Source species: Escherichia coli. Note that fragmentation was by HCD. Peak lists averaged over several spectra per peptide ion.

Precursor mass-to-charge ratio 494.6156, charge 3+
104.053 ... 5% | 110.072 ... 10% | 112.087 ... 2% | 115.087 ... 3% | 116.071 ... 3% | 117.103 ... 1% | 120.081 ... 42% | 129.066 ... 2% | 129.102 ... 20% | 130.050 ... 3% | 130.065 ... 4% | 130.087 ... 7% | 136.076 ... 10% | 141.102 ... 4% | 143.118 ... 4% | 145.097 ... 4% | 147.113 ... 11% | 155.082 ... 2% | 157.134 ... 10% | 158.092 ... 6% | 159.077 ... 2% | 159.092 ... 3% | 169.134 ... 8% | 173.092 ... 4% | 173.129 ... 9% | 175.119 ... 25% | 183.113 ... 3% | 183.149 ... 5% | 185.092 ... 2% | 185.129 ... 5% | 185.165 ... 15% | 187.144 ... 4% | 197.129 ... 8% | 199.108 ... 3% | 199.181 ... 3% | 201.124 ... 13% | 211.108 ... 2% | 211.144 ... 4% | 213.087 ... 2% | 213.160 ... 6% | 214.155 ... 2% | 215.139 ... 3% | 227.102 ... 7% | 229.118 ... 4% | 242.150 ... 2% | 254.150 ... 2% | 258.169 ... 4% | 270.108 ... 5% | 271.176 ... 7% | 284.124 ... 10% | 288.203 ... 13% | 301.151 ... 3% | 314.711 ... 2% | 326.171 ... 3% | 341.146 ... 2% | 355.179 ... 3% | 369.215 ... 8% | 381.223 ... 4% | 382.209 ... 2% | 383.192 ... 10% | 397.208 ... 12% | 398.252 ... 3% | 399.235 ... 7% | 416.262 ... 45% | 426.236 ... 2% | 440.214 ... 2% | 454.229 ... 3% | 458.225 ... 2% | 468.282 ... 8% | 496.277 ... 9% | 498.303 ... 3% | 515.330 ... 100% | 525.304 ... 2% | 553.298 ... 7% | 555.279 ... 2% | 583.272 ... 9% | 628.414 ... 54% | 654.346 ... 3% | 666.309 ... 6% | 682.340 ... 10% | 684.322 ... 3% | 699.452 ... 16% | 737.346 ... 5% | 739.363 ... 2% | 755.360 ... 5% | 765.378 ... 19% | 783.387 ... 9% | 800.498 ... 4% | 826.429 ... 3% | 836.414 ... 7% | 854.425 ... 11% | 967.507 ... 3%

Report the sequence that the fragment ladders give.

Precursor m/z 494.6156 at 3+ works out to 1480.825 Da neutral mass.

y series (read from the C-terminus; start 19.018, water plus a proton):
y1 175.119: +156.101 = R
y2 288.203: +113.084 = L/I
y3 416.262: +128.059 = Q
y4 515.330: +99.068 = V
y5 628.414: +113.084 = L/I
y6 699.452: +71.038 = A
y7 800.498: +101.046 = T
Last y ion to MH+: 681.33 = a gap (residues unknown)

The b-ion series, read from the N-terminus, with a start of 1.007 (one proton):
b2 197.129: +196.122 = perhaps P + V (order unknown)
b3 326.171: +129.042 = E
b4 383.192: +57.021 = G
b5 496.277: +113.085 = L/I
b6 553.298: +57.021 = G
b7 682.340: +129.042 = E
b8 783.387: +101.047 = T
b9 854.425: +71.038 = A
b10 967.507: +113.082 = L/I

Together the steps give <196.122>EGLGETALVQLR, with each open stretch written as its mass. Mass does not tell L from I, so L stands for either.

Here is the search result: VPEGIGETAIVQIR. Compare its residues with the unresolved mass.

VP accounts for the 196.122 gap (calc. 196.121).
The peptide's calculated mass is 1480.825 Da.

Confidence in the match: confident, 99%
Ion assignments: y4 (515.330); y5 (628.414); y3 (416.262); y1 (175.119); b8-H2O (765.378); y6 (699.452); internal-IV-CO (185.165); y2 (288.203); internal-PEGI (397.208); b9 (854.425); b7 (682.340); b4 (383.192); internal-PEG (284.124); internal-AI-CO (157.134); b5 (496.277); internal-PEGIGE (583.272); b8 (783.387); b2 (197.129); a2 (169.134); a5 (468.282); b9-H2O (836.414); b6 (553.298); y2-NH3 (271.176); internal-PE (227.102); y3-NH3 (399.235); internal-IV (213.160); y1-NH3 (158.092); internal-AI (185.129); internal-TA-CO (145.097); y4++ (258.169); internal-TA (173.092); y7 (800.498); internal-PEGIG (454.229); b3 (326.171); y3-H2O (398.252); a7 (654.346); y4-NH3 (498.303); a9 (826.429); b10 (967.507); internal-PE-CO (199.108); a6 (525.304); y5++ (314.711); internal-TA-H2O (155.082); internal-QI-CO (214.155); R-NH3 immonium (112.087); internal-QI (242.150)